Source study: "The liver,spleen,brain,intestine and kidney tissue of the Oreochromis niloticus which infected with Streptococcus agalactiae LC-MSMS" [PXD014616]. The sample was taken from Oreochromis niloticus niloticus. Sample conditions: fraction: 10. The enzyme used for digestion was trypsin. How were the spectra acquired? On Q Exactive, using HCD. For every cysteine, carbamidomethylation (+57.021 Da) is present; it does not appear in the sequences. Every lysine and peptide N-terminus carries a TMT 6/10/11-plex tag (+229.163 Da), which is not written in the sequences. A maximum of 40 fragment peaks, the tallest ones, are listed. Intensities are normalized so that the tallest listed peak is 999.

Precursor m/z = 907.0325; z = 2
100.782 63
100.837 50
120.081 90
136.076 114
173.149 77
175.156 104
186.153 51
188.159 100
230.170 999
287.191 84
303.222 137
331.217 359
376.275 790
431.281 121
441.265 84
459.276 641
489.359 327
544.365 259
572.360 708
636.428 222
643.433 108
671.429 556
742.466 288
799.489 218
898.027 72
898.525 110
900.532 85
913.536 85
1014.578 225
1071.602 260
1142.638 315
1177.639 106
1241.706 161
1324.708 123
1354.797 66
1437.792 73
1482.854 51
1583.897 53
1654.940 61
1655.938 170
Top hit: TQLVAGTNYFIK
Chance of being right: 0.99
Modifications: only the fixed ones | Molecular formula: C79[13C]8H139N17[15N]2O22 | Monoisotopic mass: 1812.0551 Da | Precursor error: -2.6 ppm | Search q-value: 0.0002 | Observed mass: 1812.050 Da | Residues the ladder does not order: none
Fragment annotation:
- 376.275: y1+
- 489.359: y2+
- 636.428: y3+
- 913.536: y5+
- 1071.602: y7+
- 1142.638: y8+
- 1241.706: y9+
- 1354.797: y10+
- 1482.854: y11+
- 331.217: b1+
- 459.276: b2+
- 572.360: b3+
- 671.429: b4+
- 742.466: b5+
- 799.489: b6+
- 900.532: b7+
- 1014.578: b8+
- 1177.639: b9+
- 1324.708: b10+
- 1437.792: b11+
- 441.265: b2-H2O+
- 303.222: a1+
- 431.281: a2+
- 544.365: a3+
- 643.433: a4+
- 898.027: parent-H2O++
- 898.525: parent-NH3++
- 120.081: imm. F
- 136.076: imm. Y
- 230.170: cleaved tag